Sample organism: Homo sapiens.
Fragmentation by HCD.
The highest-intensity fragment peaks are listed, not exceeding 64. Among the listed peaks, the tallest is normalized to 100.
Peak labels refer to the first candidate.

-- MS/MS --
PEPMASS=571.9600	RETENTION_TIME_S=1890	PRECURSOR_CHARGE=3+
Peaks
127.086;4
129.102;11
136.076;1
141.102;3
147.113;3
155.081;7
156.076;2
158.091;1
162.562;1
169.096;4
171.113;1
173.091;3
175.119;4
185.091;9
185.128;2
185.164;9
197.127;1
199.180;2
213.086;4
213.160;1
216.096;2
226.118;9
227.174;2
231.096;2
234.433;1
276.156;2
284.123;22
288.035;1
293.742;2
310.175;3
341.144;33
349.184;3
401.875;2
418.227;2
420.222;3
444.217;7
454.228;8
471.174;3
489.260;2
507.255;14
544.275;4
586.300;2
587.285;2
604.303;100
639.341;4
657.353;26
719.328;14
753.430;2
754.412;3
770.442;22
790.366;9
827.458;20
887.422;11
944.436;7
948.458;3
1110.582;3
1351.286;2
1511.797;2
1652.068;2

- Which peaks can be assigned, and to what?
  175.119 -> y1; 349.184 -> y3; 420.222 -> y4; 507.255 -> y5; 604.303 -> y6; 719.328 -> y7; 790.366 -> y8; 887.422 -> y9; 444.217 -> y9++; 944.436 -> y10; 544.275 -> b5; 657.353 -> b6; 770.442 -> b7; 827.458 -> b8; 1110.582 -> b11; 158.091 -> y1-NH3; 586.300 -> y6-H2O; 587.285 -> y6-NH3; 226.118 -> b2-NH3; 639.341 -> b6-H2O; 127.086 -> internal-GP-CO; 141.102 -> internal-PA-CO; 155.081 -> internal-GP; 169.096 -> internal-PA; 171.113 -> internal-LG; 185.091 -> internal-PS; 185.128 -> internal-AL; 199.180 -> internal-LL-CO; 213.086 -> internal-DP; 216.096 -> internal-NT; 227.174 -> internal-LL; 231.096 -> internal-TE; 284.123 -> internal-PAD; 341.144 -> internal-GPAD

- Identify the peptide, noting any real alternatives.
  KNTEALLGPADPSASSR (prob. 99%)

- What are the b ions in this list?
  b5, b6, b7, b8 and b11.

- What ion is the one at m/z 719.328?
  mz=719.328; ion=y7; description=the last 7 residues (DPSASSR), charge 1+

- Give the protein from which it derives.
  IQ domain-containing protein N (IQCN, Q9H0B3), residues 1157 to 1173.

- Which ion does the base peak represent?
  What appears at m/z 604.303 is y6, namely the last 6 residues (PSASSR), charge 1+.